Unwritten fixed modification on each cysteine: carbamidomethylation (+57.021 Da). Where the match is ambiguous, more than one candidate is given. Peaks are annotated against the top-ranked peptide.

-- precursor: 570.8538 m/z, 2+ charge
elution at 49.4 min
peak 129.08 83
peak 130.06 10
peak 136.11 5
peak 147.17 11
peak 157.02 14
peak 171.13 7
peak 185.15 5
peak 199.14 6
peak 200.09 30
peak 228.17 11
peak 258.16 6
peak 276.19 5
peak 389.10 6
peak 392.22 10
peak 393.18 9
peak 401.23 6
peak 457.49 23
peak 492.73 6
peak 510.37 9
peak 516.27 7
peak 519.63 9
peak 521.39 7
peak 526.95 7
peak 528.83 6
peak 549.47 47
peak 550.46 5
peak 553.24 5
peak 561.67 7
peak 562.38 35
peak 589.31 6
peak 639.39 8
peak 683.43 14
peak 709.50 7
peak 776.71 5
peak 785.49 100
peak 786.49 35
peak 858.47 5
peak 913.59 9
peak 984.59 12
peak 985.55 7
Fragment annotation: 147.17 (y1), 276.19 (y2), 589.31 (y5), 785.49 (y7), 913.59 (y8), 457.49 (y8^2), 984.59 (y9), 492.73 (y9^2), 157.02 (b1), 228.17 (b2), 639.39 (b6), 258.16 (y2-H2O), 129.08 (a1), 200.09 (a2), 786.49 (y7 13C), 985.55 (y9 13C)
Match: [+43.0058]-IAKPVSLLEK
Est. probability: 0.85
Mods: carbamylation on the N-terminus
Mass error: +1.4 ppm
Source protein: Myc box-dependent-interacting protein 1 (Bin1, O08539)
Organism: Mus musculus

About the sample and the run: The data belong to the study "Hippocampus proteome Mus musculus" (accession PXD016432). The origin of the sample is Mus musculus. The study tested whether faecal microbiota transplant from aged donor mice into antibiotic-treated young adult recipients alters the hippocampus, comparing recipients of aged-donor and age-matched adult-donor microbiota. Label-free quantitative proteomics was applied to recipient hippocampus tissue. Digestion of the proteins employed trypsin. Data were collected with HCD fragmentation on Orbitrap Fusion ETD. Fragment masses are of low resolution, good to about 0.5 m/z.